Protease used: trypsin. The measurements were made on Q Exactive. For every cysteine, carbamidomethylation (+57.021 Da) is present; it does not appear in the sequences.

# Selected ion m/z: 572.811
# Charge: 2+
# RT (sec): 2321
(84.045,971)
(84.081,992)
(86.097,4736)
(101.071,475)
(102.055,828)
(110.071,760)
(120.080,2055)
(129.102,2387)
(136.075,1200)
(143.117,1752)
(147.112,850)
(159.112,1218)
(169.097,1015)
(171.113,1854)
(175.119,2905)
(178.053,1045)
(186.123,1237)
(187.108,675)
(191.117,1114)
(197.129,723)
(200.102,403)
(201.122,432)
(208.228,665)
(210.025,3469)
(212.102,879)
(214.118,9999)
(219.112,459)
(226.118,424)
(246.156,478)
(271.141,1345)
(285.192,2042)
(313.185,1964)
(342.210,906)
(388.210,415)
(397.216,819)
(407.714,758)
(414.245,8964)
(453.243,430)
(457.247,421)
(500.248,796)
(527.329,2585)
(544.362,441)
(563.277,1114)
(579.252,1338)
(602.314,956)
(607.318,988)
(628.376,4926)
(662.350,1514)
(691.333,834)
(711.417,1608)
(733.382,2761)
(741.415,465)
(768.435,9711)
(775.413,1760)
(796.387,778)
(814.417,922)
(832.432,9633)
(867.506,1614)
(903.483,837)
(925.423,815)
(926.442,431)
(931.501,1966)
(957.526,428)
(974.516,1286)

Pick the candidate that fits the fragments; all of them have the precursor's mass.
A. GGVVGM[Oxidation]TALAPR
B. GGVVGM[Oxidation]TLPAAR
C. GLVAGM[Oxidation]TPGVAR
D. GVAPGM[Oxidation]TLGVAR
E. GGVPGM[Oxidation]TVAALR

B.

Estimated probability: 0.99
Fragment annotation:
* 214.12 = b3
* 768.44 = y8-CH4SO
* 832.43 = y8
* 414.25 = y4
* 628.38 = y6
* 86.10 = imm. L/I
* 175.12 = y1
* 527.33 = y5
* 285.19 = a4
* 931.50 = y9
* 313.19 = b4
* 775.41 = y7
* 867.51 = y9-CH4SO
* 711.42 = y7-CH4SO
* 186.12 = a3
* 169.10 = internal PA
* 814.42 = y8-H2O
* 397.22 = y4-NH3
* 407.71 = y8-H2O(2+)
* 246.16 = y2
* 453.24 = b6-CH4SO
* 457.25 = y9-H2O(2+)
* 388.21 = y7(2+)